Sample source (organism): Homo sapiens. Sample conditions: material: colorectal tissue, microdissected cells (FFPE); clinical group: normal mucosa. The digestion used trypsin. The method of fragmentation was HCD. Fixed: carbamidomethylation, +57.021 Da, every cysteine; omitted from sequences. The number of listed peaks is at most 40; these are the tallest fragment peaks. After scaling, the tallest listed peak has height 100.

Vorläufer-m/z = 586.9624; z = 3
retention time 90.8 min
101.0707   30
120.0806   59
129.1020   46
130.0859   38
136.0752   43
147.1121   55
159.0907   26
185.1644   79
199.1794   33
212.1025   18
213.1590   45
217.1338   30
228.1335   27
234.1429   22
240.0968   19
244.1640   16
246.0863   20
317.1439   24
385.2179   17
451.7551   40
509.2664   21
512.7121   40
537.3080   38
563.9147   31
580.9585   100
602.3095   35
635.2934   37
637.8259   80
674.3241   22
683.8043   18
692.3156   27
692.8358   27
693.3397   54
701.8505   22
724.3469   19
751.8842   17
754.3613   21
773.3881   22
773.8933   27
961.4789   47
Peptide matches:
* QEVQAWDGEVRQVSK, secure
PTMs: none
Molecular formula: C75H119N23O26
Calculated monoisotopic mass: 1757.8697 Da
Precursor error: -2.4 ppm
Explained intensity: 48%
Cleavages seen: 7 of 14
From protein: Ubiquitin carboxyl-terminal hydrolase 5 (USP5, P45974)
Protein positions: 164-178
Organism: Homo sapiens
Order not fixed by the main ion series: Q1-V3, G8-V13
Fragment matches: 580.9585 [prec-H2O+++] | 637.8259 [y11++] | 147.1121 [y1+] | 693.3397 [y12-NH3++] | 129.1020 [y1-H2O+] | 451.7551 [y8++] | 130.0859 [y1-NH3+] | 602.3095 [y10++] | 101.0707 [a1+] | 228.1335 [VQ internal] | 159.0907 [immonium W] | 234.1429 [y2+] | 701.8505 [y12++] | 754.3613 [b13-H2O++] | 509.2664 [y9++] | 240.0968 [b2-H2O+] | 724.3469 [b6-H2O+] | 385.2179 [EVR internal]